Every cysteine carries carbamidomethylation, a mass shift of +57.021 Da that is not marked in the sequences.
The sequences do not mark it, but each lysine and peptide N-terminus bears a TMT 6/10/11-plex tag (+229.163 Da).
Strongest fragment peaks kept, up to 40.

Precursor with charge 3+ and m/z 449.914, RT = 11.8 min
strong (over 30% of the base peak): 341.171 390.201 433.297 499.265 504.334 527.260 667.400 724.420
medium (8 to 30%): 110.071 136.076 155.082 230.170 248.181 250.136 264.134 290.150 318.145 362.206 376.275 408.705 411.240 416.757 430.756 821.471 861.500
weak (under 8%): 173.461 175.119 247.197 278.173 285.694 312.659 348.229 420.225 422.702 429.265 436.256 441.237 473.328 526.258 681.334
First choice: CHPGYAGK, confident
Modifications: only the fixed ones
Chemical formula: C54[13C]8H96N14[15N]2O15S
Monoisotopic mass: 1346.7171 Da
Bond coverage: 7 of 7
Protein match: Nephronectin (NPNT, Q6UXI9)
Observed mass: 1346.720 Da
Annotation: [(376.275, "y1"), (433.297, "y2"), (504.334, "y3"), (667.400, "y4"), (724.420, "y5"), (821.471, "y6"), (411.240, "y6++"), (390.201, "b1"), (527.260, "b2"), (264.134, "b2++"), (312.659, "b3++"), (681.334, "b4"), (341.171, "b4++"), (422.702, "b5++"), (362.206, "a1"), (499.265, "a2"), (155.082, "PG internal"), (318.145, "PGY internal"), (110.071, "H immonium"), (136.076, "Y immonium"), (230.170, "intact tag")]

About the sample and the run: The sample is from Homo sapiens. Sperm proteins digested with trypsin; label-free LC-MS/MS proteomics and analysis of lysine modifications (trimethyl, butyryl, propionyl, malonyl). Recorded for this sample: material: sperm from semen; clinical group: normal. Enzymatic digestion was performed using trypsin. Fragmentation: HCD; instrument: Orbitrap Fusion.